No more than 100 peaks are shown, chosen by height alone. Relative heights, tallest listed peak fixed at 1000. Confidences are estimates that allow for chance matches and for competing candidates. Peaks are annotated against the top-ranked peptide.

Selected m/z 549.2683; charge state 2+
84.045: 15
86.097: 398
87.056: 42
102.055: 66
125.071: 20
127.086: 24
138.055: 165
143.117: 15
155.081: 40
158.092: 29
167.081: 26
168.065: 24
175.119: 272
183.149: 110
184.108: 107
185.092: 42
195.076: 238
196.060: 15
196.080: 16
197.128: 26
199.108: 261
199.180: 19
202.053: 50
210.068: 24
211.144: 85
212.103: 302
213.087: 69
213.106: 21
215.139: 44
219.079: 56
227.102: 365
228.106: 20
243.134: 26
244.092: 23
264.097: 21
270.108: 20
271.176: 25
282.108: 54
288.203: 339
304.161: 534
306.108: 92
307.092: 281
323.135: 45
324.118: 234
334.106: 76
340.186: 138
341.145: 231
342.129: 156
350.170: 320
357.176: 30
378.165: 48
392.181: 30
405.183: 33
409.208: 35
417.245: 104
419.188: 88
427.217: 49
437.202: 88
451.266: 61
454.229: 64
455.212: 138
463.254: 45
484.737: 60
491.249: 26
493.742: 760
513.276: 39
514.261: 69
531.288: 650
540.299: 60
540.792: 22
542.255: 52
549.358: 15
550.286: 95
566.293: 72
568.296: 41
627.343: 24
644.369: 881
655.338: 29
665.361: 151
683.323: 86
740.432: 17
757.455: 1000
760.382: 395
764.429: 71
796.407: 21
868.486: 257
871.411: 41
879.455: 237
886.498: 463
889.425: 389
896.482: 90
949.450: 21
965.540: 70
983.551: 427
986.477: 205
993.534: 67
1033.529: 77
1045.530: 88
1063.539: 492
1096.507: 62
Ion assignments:
imm. L/I: 86.097
y2: 288.203
y1: 175.119
y7: 879.455
y5: 665.361
a3: 306.108
b3: 334.106
y4: 566.293
y6: 764.429
y3: 451.266
b2: 219.079
b2-CH4SO: 155.081
y1-NH3: 158.092
y2-NH3: 271.176
b3-CH4SO: 270.108
Best match: AM(ox)DVVDYIR
Conf.: highly likely
Intensity explained: 14%; Bond coverage: 7 of 8; From protein: (R)-citramalate synthase (cimA, A0A2K5AS34); Protein positions: 154-162; Order not shown by the fragments: A1-M2

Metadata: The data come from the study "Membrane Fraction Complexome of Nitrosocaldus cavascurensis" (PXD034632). The specimen is from Candidatus Nitrosocaldus cavascurensis. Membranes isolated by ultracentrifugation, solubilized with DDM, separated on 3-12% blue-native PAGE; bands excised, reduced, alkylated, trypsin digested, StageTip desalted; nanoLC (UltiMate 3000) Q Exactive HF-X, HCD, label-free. Experimental condition: material: cell membrane fraction; medium: freshwater medium with 1 mM ammonium chloride and 1 mM pyruvate; setting: bioreactor batch culture at 68 °C, pH 7.0; extract: n-dodecyl-beta-D-maltoside solubilized membrane proteins, blue-native PAGE gel bands. Enzyme: trypsin. Processing: isotope clusters collapsed and converted to charge 1; other peaks left as measured.